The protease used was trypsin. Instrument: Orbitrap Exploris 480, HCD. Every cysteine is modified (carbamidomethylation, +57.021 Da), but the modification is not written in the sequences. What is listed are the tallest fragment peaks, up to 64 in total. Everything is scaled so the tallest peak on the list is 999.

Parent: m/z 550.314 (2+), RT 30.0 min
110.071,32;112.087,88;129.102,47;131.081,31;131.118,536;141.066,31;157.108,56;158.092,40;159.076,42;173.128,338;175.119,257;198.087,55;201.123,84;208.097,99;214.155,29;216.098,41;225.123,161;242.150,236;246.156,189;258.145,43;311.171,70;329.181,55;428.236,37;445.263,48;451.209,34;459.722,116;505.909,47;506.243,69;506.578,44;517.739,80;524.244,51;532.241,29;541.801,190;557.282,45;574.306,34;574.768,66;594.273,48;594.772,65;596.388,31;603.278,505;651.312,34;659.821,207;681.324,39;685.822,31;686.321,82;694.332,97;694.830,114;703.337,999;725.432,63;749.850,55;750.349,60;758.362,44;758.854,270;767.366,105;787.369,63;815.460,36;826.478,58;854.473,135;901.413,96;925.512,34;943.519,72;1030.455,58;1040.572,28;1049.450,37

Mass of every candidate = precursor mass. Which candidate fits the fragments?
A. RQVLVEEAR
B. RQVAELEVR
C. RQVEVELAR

Option A, RQVLVEEAR.

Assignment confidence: 99%
Peak annotations:
112.087 imm. R-NH3
157.108 y1-H2O
158.092 y1-NH3
175.119 y1
246.156 y2
541.801 prec-NH3++
596.388 b5
725.432 b6
815.460 y7
826.478 a7
854.473 b7
925.512 b8
943.519 y8